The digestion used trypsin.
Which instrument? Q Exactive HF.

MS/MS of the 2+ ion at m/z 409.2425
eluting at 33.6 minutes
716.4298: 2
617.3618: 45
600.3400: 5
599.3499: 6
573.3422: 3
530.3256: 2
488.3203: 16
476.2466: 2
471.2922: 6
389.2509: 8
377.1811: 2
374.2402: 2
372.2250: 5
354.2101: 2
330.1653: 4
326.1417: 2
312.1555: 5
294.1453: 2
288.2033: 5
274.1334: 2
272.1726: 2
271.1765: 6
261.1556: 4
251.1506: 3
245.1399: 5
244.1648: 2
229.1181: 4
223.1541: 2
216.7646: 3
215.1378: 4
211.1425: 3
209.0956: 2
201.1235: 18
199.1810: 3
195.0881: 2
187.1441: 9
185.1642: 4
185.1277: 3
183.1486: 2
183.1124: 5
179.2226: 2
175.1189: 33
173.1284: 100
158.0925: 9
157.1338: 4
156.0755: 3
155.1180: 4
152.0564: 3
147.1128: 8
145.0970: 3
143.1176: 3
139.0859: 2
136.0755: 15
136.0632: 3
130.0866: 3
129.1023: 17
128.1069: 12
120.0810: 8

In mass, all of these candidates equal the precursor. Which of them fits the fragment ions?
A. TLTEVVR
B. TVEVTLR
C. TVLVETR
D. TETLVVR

B

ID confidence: 99%
Assignments:
m/z 173.1284: a2
m/z 617.3618: y5
m/z 175.1189: y1
m/z 201.1235: b2
m/z 488.3203: y4
m/z 187.1441: internal-TL-CO
m/z 158.0925: y1-NH3
m/z 389.2509: y3
m/z 271.1765: y2-NH3
m/z 599.3499: y5-H2O
m/z 471.2922: y4-NH3
m/z 312.1555: b3-H2O
m/z 183.1124: b2-H2O
m/z 288.2033: y2
m/z 600.3400: y5-NH3
m/z 372.2250: y3-NH3
m/z 229.1181: internal-VE
m/z 215.1378: internal-TL
m/z 330.1653: b3
m/z 716.4298: y6